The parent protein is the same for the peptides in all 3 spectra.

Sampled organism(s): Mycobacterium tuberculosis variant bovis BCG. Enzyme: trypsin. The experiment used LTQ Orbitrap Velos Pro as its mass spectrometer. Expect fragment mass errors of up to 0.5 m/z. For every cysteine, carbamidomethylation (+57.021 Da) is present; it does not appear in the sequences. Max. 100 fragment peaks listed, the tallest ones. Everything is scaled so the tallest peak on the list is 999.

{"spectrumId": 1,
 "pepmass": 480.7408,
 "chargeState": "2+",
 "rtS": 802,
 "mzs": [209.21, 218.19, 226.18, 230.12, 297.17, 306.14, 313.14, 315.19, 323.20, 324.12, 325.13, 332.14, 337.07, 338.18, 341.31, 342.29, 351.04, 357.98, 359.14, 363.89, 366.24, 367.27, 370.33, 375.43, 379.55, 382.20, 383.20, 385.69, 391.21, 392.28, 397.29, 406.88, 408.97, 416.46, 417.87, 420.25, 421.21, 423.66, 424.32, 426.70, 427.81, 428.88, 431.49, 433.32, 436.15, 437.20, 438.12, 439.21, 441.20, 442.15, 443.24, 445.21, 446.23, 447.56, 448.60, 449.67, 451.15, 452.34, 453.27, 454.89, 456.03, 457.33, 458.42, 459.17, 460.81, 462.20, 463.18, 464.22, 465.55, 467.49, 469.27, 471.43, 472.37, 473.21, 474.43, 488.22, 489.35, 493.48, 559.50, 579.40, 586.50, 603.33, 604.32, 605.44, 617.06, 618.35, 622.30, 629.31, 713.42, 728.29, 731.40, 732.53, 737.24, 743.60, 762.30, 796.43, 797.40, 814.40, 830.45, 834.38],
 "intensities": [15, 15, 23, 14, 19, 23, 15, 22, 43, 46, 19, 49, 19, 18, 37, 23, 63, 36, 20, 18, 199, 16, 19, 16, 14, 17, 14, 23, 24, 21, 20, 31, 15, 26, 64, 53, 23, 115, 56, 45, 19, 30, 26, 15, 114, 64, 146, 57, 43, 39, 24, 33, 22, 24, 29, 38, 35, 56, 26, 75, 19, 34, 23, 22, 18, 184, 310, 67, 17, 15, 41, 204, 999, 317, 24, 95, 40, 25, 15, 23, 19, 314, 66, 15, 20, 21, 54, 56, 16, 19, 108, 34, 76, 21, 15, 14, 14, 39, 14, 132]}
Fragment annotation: 603.33 (y6), 366.24 (y7++), 423.66 (y8++), 731.40 (y7), 488.22 (y5), 604.32 (y6 iso1), 629.31 (b6), 332.14 (y3), 489.35 (y5 iso1), 814.40 (b8), 732.53 (y7 iso1)
Match: NDKDGVNAK
ID confidence: 0.99

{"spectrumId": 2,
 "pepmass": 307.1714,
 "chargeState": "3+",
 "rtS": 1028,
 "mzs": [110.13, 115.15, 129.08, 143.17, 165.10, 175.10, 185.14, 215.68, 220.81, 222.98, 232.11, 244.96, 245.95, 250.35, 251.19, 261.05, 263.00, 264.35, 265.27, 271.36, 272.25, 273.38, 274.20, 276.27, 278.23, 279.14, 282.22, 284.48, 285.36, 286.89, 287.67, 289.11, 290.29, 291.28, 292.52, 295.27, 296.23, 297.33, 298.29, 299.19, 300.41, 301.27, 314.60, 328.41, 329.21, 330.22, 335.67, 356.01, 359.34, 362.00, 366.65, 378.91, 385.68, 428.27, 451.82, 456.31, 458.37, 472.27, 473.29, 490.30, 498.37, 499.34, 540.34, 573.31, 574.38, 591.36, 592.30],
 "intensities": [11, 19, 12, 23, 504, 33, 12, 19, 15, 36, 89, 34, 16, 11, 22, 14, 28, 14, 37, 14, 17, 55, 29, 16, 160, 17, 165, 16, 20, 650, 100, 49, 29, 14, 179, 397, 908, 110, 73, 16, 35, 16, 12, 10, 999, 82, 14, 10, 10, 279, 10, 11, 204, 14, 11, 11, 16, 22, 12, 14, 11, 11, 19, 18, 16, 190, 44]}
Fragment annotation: 329.21 (y3), 296.23 (b5++), 165.10 (y3++), 591.36 (b5), 232.11 (y2), 592.30 (b5 iso1), 175.10 (y1), 472.27 (b4-H2O)
Match: YKPTTPGR
ID confidence: 0.99

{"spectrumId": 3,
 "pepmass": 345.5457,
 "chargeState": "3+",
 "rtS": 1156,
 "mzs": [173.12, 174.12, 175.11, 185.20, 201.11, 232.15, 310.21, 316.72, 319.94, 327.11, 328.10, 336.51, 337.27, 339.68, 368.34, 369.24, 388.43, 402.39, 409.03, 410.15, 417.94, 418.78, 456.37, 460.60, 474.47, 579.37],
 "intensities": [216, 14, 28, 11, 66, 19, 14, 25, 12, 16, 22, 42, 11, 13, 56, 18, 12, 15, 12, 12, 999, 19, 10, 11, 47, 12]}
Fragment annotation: 417.94 (y7++), 173.12 (a2), 201.11 (b2), 368.34 (y6++), 474.47 (y8++), 175.11 (y1), 316.72 (y8+++)
Match: SLVRPLHGR
ID confidence: 0.99

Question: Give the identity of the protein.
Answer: Large ribosomal subunit protein uL2 (rplB, P9WHA5).

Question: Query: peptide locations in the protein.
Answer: YKPTTPGR (6-13), SLVRPLHGR (32-40), NDKDGVNAK (70-78).

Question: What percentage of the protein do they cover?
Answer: Coverage: 26 of 280 residues, 9%.